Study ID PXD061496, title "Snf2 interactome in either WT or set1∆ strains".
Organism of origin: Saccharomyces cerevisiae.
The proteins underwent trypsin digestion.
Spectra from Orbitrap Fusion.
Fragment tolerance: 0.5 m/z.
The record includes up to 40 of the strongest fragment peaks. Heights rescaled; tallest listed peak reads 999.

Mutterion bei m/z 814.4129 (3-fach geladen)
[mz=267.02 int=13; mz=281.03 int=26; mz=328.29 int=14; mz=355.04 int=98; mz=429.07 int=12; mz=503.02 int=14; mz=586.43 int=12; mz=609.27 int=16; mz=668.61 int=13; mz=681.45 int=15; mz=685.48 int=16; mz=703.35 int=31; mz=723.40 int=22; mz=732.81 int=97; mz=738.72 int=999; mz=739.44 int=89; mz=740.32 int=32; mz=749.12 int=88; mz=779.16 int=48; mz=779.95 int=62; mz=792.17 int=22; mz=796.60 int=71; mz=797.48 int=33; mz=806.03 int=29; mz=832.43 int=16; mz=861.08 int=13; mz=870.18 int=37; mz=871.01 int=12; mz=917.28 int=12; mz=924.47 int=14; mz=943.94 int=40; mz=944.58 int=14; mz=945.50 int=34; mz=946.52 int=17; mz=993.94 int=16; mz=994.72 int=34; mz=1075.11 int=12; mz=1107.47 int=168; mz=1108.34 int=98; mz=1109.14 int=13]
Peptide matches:
#1 VEPETFEIPQAHEIVIPS[Formyl]YSK (very low)
#2 VEPETFEIPQAHEIVIPSYS[Formyl]K (very low)
The doubt is over which residue is modified.
Interpreted peaks, taking the likeliest candidate:
[mz=267.02 int=13 unknown; mz=281.03 int=26 unknown; mz=328.29 int=14 unknown; mz=355.04 int=98 unknown; mz=429.07 int=12 unknown; mz=503.02 int=14 unknown; mz=586.43 int=12 unknown; mz=609.27 int=16 unknown; mz=668.61 int=13 unknown; mz=681.45 int=15 unknown; mz=685.48 int=16 unknown; mz=703.35 int=31 b6; mz=723.40 int=22 unknown; mz=732.81 int=97 y19-H2O^3+ or y19-NH3^3+; mz=738.72 int=999 y19^3+; mz=739.44 int=89 unknown; mz=740.32 int=32 unknown; mz=749.12 int=88 y13^2+; mz=779.16 int=48 unknown; mz=779.95 int=62 unknown; mz=792.17 int=22 unknown; mz=796.60 int=71 y14-H2O^2+; mz=797.48 int=33 unknown; mz=806.03 int=29 unknown; mz=832.43 int=16 unknown; mz=861.08 int=13 unknown; mz=870.18 int=37 y15^2+; mz=871.01 int=12 unknown; mz=917.28 int=12 unknown; mz=924.47 int=14 unknown; mz=943.94 int=40 y16^2+; mz=944.58 int=14 unknown; mz=945.50 int=34 b8; mz=946.52 int=17 b8 isotope; mz=993.94 int=16 unknown; mz=994.72 int=34 unknown; mz=1075.11 int=12 unknown; mz=1107.47 int=168 y19^2+; mz=1108.34 int=98 unknown; mz=1109.14 int=13 unknown]